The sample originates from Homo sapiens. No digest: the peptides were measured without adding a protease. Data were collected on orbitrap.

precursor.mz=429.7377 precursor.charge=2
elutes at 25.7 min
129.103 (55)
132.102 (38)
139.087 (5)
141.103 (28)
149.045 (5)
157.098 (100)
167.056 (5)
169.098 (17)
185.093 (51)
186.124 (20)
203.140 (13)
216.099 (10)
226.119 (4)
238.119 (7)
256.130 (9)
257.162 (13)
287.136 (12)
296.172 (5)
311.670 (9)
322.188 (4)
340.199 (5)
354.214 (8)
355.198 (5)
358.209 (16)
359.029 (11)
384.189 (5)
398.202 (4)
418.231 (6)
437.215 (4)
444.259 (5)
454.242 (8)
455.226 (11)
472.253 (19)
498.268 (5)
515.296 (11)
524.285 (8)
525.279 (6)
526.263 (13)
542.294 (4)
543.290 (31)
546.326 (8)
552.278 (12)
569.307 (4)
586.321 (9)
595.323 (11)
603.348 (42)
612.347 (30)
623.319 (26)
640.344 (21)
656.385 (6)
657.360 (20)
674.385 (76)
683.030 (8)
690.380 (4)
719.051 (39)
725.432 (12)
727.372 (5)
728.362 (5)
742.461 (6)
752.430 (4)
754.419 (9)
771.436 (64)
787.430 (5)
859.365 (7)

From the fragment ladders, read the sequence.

The precursor appears at m/z 429.7377 with charge 2+; its neutral mass is 857.461 Da.

y ladder, read from the C-terminal end, beginning with water plus a proton (19.018):
y1 132.102: +113.084 = L/I
y2 203.140: +71.038 = A
y4 418.231: +215.091 = possibly N + T, or Q + S (order not shown)
y5 546.326: +128.095 = K
y6 603.348: +57.022 = G
y7 674.385: +71.037 = A
y8 771.436: +97.051 = P
Subtracting the last y ion from MH+: 87.03 = S

The b series is read from the N-terminus and starts from a proton (1.007):
b2 185.093: +184.086 = possibly P + S (order not shown)
b3 256.130: +71.037 = A
b 542.294: +286.164 = a gap (residues unknown)
b 727.372: +185.078 = possibly A + N, or G + Q (order not shown)
(MH+ - H2O) less the final b ion: 113.09 = L/I

Between the cleavages of b 542.294 and y 418.231, by the precursor mass: 101.05 = T
Between the cleavages of b 542.294 and y 203.140, by the precursor mass: 114.04 = N

The matching sequence is SPAGKTNAL, which has a calculated mass of 857.461 Da. Telling L from I takes more than these masses.

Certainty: high
Assignments: 157.10 a2+, 674.39 y7+, 771.44 y8+, 185.09 b2+, 603.35 y6+, 132.10 y1+, 141.10 int PA-CO, 657.36 y7-NH3+, 186.12 int GK, 169.10 int PA, 358.21 int AGKT, 203.14 y2+, 257.16 int AGK, 287.14 int TNA, 216.10 int TN, 586.32 y6-NH3+, 256.13 b3+, 524.29 b6-H2O+, 354.21 int PAGK, 546.33 y5+, 238.12 b3-H2O+, 418.23 y4+, 727.37 b8+, 569.31 int PAGKTN, 226.12 int PAG, 542.29 b6+